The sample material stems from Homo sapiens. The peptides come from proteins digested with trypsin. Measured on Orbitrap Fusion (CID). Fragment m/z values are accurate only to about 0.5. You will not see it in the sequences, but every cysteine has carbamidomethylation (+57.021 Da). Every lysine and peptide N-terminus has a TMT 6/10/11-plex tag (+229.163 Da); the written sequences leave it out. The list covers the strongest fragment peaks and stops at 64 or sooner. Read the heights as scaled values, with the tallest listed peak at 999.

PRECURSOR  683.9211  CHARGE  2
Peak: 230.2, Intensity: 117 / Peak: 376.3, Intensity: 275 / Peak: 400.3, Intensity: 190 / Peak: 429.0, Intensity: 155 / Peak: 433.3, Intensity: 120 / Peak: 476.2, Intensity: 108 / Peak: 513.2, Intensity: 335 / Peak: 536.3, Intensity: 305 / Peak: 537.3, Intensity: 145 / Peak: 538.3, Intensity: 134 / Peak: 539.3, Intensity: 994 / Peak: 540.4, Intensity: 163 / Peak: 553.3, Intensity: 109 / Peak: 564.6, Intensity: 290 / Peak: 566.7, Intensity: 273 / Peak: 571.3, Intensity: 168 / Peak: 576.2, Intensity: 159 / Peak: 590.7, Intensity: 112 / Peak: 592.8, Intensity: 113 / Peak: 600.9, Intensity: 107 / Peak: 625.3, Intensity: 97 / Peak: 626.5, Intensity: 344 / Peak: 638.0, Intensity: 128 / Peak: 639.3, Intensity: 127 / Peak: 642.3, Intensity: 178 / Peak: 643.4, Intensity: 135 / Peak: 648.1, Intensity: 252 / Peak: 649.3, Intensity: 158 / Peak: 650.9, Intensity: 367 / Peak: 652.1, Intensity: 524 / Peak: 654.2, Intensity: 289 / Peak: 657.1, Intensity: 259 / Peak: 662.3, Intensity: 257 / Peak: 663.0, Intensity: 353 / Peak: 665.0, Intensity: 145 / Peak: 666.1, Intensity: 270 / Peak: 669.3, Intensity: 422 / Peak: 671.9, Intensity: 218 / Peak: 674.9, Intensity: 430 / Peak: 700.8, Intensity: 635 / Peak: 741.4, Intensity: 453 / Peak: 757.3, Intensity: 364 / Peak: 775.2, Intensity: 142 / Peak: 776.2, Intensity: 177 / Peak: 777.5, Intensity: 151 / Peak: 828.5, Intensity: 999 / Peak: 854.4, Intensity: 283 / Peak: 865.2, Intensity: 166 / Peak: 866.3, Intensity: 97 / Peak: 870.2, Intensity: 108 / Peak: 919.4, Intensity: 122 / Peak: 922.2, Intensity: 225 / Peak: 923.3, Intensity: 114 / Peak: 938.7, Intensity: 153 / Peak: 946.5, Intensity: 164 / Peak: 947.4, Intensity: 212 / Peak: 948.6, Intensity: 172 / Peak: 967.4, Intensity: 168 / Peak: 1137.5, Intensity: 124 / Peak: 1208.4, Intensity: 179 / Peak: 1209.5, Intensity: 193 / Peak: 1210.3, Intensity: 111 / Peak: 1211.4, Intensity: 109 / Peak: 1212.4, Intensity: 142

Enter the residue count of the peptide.
Residue count: 8.

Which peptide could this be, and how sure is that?
GLLLSDYK
How sure: 0.99

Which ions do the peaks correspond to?
y1 376.3, b2 400.3, b3 513.2, y2 539.3, y2 isotope 540.4, b4 626.5, y3 654.2, prec-H2O^2+ 674.9, y4 741.4, b6 828.5, y5 854.4, y6 967.4

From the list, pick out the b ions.
b2, b3, b4 and b6.

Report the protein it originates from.
Probable arginine--tRNA ligase, mitochondrial (RARS2, Q5T160), residues 439 to 446.

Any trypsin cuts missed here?
No site was missed.

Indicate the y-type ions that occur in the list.
y1, y2, y3, y4, y5 and y6.